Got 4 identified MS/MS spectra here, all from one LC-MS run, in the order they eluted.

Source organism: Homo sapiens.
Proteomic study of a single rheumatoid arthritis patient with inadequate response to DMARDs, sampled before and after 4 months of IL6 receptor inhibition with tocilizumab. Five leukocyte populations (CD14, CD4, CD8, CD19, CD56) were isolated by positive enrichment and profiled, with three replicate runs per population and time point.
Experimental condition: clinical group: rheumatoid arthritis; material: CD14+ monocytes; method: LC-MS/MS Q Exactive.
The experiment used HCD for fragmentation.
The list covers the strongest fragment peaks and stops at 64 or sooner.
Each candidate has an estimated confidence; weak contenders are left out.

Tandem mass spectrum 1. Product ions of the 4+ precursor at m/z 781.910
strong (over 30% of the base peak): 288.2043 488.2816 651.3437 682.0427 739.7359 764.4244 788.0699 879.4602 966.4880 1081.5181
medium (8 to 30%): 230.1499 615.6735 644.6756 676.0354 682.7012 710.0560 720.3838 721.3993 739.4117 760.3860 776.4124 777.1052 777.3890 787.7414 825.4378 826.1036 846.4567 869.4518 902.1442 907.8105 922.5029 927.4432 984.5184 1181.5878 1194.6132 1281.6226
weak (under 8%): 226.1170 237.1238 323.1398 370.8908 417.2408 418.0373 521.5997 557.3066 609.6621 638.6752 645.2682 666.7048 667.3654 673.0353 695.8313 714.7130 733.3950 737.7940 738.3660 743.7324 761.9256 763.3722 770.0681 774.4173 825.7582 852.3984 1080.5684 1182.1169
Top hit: SSTKGQTKRNLAKGKEESLDSDLYAELR (fairly high)
Bonds covered: 11 of 27; From protein: Platelet basic protein (PPBP, P02775); Order taken from the database: S1-K4, G5-E17, L27-R28
Interpreted peaks: 230.1499 int. TK, 288.2043 y2, 417.2408 y3, 488.2816 y4, 651.3437 y5, 682.0427 b19(3+), 720.3838 b20(3+), 764.4244 y6, 787.7414 b22(3+), 788.0699 b22(3+) 13C, 825.4378 b23(3+), 879.4602 y7, 907.8105 y24(3+), 922.5029 b17(2+), 966.4880 y8, 1081.5181 y9, 1194.6132 y10, 1281.6226 y11

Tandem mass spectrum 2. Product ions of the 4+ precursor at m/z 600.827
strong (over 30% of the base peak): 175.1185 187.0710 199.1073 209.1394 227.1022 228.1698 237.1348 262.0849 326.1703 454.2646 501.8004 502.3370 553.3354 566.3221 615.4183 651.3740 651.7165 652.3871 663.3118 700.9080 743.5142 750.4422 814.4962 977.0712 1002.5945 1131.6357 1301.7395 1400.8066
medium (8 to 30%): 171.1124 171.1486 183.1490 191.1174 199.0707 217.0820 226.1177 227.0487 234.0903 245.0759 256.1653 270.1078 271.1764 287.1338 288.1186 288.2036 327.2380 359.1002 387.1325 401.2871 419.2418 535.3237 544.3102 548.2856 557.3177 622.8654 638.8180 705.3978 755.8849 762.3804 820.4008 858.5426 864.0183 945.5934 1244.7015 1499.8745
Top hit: ADTC[+57.0215]PEVKVVGLEGSDKLTILR (high)
Bonds covered: 18 of 21; From protein: Ficolin-1 (FCN1, O00602); Order taken from the database: A1-D2, P5-E6, G14-S15
Interpreted peaks: 171.1124 int. GL, 175.1185 y1, 187.0710 b2, 199.0707 int. DT-18, 199.1073 int. PE-28, 217.0820 int. DT, 227.1022 int. PE, 228.1698 int. VK, 234.0903 int. TC[+57.0215]-28, 256.1653 int. VVG, 262.0849 int. TC[+57.0215], 270.1078 b3-18, 271.1764 y2-17, 288.1186 b3, 288.2036 y2, 326.1703 int. PEV, 327.2380 int. VKV, 387.1325 int. C[+57.0215]PE, 401.2871 y3, 454.2646 int. PEVK, 501.8004 y9(2+), 502.3370 y4, 553.3354 int. PEVKV, 557.3177 y10-18(2+), 566.3221 y10(2+), 615.4183 y5, 622.8654 y11(2+), 651.3740 y12(2+), 651.7165 y18(3+), 700.9080 y13(2+), 743.5142 y6, 750.4422 y14(2+), 814.4962 y15(2+), 858.5426 y7, 864.0183 y16(2+), 977.0712 y18(2+), 1002.5945 y9, 1131.6357 y10, 1301.7395 y12, 1400.8066 y13, 1499.8745 y14

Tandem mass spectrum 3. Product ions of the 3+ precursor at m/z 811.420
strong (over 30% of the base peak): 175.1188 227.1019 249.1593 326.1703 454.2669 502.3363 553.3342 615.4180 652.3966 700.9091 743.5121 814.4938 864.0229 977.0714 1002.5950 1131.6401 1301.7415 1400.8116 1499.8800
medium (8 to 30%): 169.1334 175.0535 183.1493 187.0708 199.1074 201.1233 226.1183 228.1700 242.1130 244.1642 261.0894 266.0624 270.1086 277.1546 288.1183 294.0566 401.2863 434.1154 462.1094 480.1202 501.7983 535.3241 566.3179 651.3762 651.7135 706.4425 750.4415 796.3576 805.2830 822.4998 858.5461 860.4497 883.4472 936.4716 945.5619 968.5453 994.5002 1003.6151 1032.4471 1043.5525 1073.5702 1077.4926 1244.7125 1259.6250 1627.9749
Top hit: ADTC[+57.0215]PEVKMVGLEGSDKLTILR (high)
Bonds covered: 14 of 21; From protein: Ficolin-2 (FCN2, Q15485); Order taken from the database: A1-D2, C4-M9
Interpreted peaks: 175.1188 y1, 187.0708 b2, 199.1074 int. PE-28, 227.1019 int. PE, 228.1700 int. VK, 270.1086 b3-18, 288.1183 b3, 326.1703 int. PEV, 401.2863 y3, 454.2669 int. PEVK, 501.7983 y9(2+), 502.3363 y4, 566.3179 y10(2+), 615.4180 y5, 651.3762 y12(2+), 700.9091 y13(2+), 743.5121 y6, 858.5461 y7, 945.5619 y8, 1002.5950 y9, 1032.4471 b9, 1131.6401 y10, 1244.7125 y11, 1301.7415 y12, 1400.8116 y13

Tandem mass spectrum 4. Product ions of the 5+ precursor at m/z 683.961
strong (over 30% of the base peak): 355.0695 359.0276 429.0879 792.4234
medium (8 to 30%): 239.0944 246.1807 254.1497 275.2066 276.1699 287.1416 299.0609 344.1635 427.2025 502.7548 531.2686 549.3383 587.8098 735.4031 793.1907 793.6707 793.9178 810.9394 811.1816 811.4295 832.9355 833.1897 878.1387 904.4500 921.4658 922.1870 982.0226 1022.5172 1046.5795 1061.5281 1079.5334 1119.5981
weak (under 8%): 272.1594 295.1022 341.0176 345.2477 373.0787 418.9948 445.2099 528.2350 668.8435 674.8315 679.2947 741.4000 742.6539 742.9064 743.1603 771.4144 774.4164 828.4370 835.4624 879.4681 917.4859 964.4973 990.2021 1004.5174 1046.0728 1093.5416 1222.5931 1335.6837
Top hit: SSASDGFKANLVFKEIEKKLEEEGEQFVKK isolated at M+1 (fairly high); SSASDGFKAN[+0.9840]LVFKEIEKKLEEEGEQFVKK (very low)
Deamidation and a 13C precursor both add about 1 Da.
Bonds covered: 10 of 29; From protein: Sterol carrier protein 2 (SCP2, P22307); Order taken from the database: S1-V12, I16-K19, G24-V28
Interpreted peaks, assuming the first: 275.2066 y2, 835.4624 y7, 917.4859 y15(2+), 964.4973 y8, 982.0226 y16(2+), 1046.0728 y17(2+), 1046.5795 y17(2+) 13C, 1093.5416 y9, 1119.5981 y18(2+), 1222.5931 y10, 1335.6837 y11